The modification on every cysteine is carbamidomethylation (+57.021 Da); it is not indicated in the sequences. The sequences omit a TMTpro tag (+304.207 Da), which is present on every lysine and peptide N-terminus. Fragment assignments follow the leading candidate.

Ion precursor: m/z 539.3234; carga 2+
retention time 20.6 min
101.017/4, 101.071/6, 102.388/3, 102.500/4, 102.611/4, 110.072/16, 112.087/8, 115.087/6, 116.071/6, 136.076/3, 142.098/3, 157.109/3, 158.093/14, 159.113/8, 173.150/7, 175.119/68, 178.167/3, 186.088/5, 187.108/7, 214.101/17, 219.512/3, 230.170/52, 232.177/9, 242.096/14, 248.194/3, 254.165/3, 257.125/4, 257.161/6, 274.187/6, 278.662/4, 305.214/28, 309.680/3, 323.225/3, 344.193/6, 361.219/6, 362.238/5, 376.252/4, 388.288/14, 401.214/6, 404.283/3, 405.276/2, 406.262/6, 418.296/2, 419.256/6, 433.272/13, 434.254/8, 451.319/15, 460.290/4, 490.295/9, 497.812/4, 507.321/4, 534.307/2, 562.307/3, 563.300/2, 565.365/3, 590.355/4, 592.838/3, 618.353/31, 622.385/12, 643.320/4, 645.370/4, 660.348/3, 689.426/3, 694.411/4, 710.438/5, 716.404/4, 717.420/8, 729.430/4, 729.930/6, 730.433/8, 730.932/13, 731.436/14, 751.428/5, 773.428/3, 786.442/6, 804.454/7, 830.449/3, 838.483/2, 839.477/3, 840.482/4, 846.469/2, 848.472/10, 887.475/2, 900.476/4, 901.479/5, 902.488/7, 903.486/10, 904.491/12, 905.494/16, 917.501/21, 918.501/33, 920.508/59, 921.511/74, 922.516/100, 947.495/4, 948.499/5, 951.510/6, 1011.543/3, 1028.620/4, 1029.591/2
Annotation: y1 175.12 | y2 274.19 | y3 361.22 | y4 460.29 | y6 645.37 | y7 716.40 | b1 362.24 | b2 433.27 | b3 490.30 | b4 618.35 | b5 717.42 | b6 804.45 | y1-H2O 157.11 | y1-NH3 158.09 | y2-NH3 257.16 | y3-NH3 344.19 | b6-H2O 786.44 | a2 405.28 | a4 590.36 | a5 689.43 | internal AGQ 257.13 | Q immonium 101.07 | R-NH3 immonium 112.09 | cleaved tag 305.21
Call: GAGQVSVR, probability 0.99
Modified residues: only the fixed ones; Theoretical neutral mass: 1076.6263 Da; Error: +5.5 ppm; Matched intensity: 26%; Cleavages seen: 7 of 7; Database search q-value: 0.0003

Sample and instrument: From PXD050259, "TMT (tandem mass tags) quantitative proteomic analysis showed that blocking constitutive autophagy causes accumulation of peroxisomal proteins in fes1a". The sample originates from Arabidopsis thaliana. Sample conditions: material: seedlings; medium: MS solid medium. Digestion protease: trypsin. Instrument: Q Exactive HF, HCD.